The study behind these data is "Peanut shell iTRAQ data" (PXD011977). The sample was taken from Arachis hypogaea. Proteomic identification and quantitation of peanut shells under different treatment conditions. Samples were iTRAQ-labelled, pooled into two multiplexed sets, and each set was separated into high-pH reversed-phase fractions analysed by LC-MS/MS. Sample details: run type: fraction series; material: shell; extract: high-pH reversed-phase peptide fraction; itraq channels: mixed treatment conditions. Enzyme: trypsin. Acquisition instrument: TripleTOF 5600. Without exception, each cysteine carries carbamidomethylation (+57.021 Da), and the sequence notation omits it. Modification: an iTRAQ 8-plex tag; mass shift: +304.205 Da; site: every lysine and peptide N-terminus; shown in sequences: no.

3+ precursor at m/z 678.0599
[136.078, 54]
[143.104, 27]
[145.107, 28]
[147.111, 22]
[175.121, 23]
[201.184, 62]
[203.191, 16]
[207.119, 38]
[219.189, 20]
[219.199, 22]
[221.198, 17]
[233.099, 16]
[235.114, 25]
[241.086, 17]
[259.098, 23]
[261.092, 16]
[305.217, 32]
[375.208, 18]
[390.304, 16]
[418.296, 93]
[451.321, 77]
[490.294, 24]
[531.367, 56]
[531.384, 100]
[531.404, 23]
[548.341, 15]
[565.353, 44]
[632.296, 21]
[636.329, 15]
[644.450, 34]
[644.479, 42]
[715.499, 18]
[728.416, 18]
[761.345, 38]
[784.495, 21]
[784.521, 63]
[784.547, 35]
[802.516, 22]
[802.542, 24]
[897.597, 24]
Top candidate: ILIASIMEEYNK
Confidence: 99%
Calculated monoisotopic mass: 2031.1536 Da; Intensity explained: 43%; Cleavages seen: 7 of 11; Order not shown by the fragments: I3-A4, I6-E9
Peak labels:
immonium Y 136.078
int ME 261.092
a1 390.304
b1 418.296
y1 451.321
b2 531.384
y2-NH3 548.341
y2 565.353
b4 715.499
y3 728.416
b5-H2O 784.521
b5 802.542
b6-H2O 897.597